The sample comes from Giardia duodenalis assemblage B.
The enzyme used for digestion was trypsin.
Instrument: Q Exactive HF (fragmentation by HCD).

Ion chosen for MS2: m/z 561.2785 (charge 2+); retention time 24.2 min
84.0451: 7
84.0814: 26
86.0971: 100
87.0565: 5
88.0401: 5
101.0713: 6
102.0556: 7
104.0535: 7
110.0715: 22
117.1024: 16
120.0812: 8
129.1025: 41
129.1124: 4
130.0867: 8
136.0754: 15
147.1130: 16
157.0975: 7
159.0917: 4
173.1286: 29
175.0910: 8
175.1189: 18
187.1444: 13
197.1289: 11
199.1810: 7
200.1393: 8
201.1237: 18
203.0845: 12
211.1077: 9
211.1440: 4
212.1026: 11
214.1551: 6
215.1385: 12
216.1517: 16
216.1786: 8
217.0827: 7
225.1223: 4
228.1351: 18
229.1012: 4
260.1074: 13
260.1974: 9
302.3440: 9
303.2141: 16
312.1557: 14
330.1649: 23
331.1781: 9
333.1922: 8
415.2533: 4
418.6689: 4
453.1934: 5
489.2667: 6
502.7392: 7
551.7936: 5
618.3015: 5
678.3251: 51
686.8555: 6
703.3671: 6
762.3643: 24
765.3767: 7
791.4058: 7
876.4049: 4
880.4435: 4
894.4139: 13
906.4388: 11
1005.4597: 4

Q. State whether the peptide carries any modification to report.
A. None.

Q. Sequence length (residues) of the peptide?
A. Peptide length = 9 residues.

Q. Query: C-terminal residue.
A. It is lysine (K).

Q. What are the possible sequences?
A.
1. VQEFENDLK (0.99)

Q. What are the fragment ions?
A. 84.0451: imm. E-H2O; 84.0814: imm. K-NH3; 86.0971: imm. L/I; 87.0565: imm. N; 88.0401: imm. D; 101.0713: imm. Q; 102.0556: imm. E; 120.0812: imm. F; 129.1025: y1-H2O; 130.0867: y1-NH3; 147.1130: y1; 200.1393: a2; 211.1077: b2-NH3; 228.1351: b2; 260.1974: y2; 489.2667: y4; 502.7392: y8-H2O++; 618.3015: y5; 765.3767: y6; 876.4049: y7-H2O; 894.4139: y7; 1005.4597: y8-NH3

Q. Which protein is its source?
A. peptidylprolyl isomerase (QR46_4309, A0A132NNP9), residues 304 to 312.

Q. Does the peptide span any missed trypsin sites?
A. No.